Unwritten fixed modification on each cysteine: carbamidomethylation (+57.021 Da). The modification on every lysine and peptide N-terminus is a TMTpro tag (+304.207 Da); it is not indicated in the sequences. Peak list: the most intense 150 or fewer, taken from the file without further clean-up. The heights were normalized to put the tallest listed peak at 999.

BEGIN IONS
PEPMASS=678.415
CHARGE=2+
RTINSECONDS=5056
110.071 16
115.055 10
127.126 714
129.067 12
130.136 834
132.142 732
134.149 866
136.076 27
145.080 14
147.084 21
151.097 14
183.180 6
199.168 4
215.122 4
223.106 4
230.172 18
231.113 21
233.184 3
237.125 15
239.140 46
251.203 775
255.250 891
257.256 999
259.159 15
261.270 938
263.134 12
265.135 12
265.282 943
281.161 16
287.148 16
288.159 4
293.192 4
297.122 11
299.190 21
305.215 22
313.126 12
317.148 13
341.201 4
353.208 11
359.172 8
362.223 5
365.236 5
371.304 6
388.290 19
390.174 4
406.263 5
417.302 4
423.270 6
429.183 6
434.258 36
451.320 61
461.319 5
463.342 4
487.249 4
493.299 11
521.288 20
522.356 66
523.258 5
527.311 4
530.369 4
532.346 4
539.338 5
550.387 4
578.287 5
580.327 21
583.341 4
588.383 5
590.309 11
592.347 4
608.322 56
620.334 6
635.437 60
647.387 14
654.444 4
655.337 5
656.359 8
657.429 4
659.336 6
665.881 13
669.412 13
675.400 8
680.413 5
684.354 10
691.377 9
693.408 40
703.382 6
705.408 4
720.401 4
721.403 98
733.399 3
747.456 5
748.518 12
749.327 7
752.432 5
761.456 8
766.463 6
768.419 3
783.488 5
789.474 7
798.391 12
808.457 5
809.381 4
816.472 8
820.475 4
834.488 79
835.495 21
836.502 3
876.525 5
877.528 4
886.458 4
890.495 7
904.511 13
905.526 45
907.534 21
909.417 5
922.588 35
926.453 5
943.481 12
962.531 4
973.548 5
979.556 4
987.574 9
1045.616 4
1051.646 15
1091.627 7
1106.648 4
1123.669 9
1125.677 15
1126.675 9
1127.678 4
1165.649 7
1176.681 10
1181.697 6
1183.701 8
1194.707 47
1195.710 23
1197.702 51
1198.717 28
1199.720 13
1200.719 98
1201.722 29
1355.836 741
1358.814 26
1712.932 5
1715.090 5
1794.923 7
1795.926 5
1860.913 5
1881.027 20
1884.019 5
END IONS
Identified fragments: [(127.13, "reporter"), (130.14, "reporter"), (132.14, "reporter"), (134.15, "reporter"), (305.22, "whole tag"), (406.26, "a1"), (434.26, "b1"), (451.32, "y1"), (493.30, "a2"), (521.29, "b2"), (522.36, "y2"), (580.33, "a3"), (590.31, "b3-H2O"), (608.32, "b3"), (635.44, "y3"), (669.41, "p-H2O²⁺"), (693.41, "a4"), (721.40, "b4"), (748.52, "y4"), (816.47, "b5-H2O"), (834.49, "b5"), (835.50, "b5+i"), (836.50, "b5+2i"), (877.53, "a6"), (905.53, "b6"), (922.59, "y6"), (1355.84, "p")]
Shortlist:
  ESSILAK	0.90
Molecular formula: C48[13C]14H108N10[15N]4O18
Calculated monoisotopic mass: 1354.8317 Da
Share of listed intensity explained: 44%
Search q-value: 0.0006
Stretches of unproven order: none

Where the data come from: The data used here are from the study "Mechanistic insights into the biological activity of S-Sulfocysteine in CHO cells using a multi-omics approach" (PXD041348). Organism of origin: Cricetulus griseus. Experimental condition: run type: fraction series; strain: CHO-K1 GS; material: cells; extract: tryptic peptides, high pH reversed-phase fraction; fraction: fraction 3. Digestion of the proteins employed trypsin. MS instrument: timsTOF Pro.